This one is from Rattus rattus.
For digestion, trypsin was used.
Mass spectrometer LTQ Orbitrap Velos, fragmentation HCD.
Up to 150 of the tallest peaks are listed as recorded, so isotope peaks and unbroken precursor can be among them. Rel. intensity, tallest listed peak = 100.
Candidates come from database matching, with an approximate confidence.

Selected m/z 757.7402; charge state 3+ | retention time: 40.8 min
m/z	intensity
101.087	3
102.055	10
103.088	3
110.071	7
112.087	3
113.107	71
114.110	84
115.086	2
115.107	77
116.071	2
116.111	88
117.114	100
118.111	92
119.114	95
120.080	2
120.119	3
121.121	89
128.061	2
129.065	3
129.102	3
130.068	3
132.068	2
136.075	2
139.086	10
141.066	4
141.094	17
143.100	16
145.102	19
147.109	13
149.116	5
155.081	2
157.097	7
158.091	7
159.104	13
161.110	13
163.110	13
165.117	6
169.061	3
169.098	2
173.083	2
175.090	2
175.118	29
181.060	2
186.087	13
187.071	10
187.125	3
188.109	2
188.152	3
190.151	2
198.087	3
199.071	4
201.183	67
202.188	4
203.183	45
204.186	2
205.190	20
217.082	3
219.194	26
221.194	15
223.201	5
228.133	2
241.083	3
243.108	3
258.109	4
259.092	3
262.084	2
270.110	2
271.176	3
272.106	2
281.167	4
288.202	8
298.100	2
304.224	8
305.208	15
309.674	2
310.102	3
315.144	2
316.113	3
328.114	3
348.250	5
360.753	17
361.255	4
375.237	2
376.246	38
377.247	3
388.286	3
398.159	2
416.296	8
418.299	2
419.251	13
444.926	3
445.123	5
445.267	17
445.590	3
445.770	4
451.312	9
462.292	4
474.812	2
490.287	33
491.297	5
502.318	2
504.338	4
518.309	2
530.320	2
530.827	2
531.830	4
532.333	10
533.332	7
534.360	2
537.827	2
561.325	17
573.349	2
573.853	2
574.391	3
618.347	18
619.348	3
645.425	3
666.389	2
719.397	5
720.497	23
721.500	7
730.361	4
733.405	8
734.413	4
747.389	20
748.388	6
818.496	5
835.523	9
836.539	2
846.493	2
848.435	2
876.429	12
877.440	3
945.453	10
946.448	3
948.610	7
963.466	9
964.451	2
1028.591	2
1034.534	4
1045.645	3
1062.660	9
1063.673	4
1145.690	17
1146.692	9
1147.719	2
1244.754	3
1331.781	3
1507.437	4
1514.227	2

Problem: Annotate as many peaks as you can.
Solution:
175.118: y1 +R
288.202: y2 +L
720.497: y3 +K[iTRAQ8plex]
360.753: y3++
835.523: y4 +D
948.610: y5 +L
474.812: y5++
1062.660: y6 +N
531.830: y6++
376.246: b1 +[iTRAQ8plex]-A
490.287: b2 +N
561.325: b3 +A
618.347: b4 +G
747.389: b5 +E
876.429: b6 +E
963.466: b7 +S
158.091: y1-NH3
271.176: y2-NH3
818.496: y4-NH3
1145.690: y7-CH4SO
1244.754: y8-CH4SO
1331.781: y9-CH4SO
730.361: b5-NH3
945.453: b7-H2O
348.250: a1
462.292: a2
719.397: a5
848.435: a6
243.108: NAG internal
258.109: AGE internal
298.100: GEE-H2O internal
316.113: GEE internal
102.055: imm E
112.087: imm R-NH3
305.208: intact tag
113.107: reporter ion
114.110: reporter ion
115.107: reporter ion
116.111: reporter ion
117.114: reporter ion
118.111: reporter ion
119.114: reporter ion
120.119: reporter ion
121.121: reporter ion
361.255: y3++ isotope
377.247: b1 isotope
491.297: b2 isotope
619.348: b4 isotope
721.500: y3 isotope
748.388: b5 isotope
836.539: y4 isotope
877.440: b6 isotope
946.448: b7-H2O isotope
1063.673: y6 isotope
1146.692: y7-CH4SO isotope

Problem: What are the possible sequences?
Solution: [iTRAQ8plex]-ANAGEESVM[Oxidation]NLDK[iTRAQ8plex]LR - 99%

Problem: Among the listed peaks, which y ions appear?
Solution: y1, y2, y3, y4, y5 and y6.